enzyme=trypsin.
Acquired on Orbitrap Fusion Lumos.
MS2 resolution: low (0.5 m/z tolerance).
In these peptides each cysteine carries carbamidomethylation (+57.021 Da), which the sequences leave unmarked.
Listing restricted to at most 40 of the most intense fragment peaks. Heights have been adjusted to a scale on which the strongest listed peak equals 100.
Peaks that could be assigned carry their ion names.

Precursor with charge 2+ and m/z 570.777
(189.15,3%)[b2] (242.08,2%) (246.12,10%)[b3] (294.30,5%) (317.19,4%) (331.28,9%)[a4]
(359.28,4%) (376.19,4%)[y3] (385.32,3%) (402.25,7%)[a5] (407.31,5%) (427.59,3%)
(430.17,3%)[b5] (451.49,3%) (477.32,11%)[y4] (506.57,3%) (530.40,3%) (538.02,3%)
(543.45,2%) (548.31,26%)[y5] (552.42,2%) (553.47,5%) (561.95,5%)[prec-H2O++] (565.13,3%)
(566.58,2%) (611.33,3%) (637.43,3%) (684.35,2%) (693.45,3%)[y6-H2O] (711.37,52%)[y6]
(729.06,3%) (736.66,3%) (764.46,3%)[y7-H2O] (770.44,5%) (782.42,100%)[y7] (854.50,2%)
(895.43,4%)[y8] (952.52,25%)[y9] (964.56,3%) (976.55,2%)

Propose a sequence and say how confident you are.
#1 GMGIAYATSNR [99%]

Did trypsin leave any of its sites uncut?
No, none.

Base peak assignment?
The signal at m/z 782.42 is annotated y7: the last 7 residues (AYATSNR), charge 1+.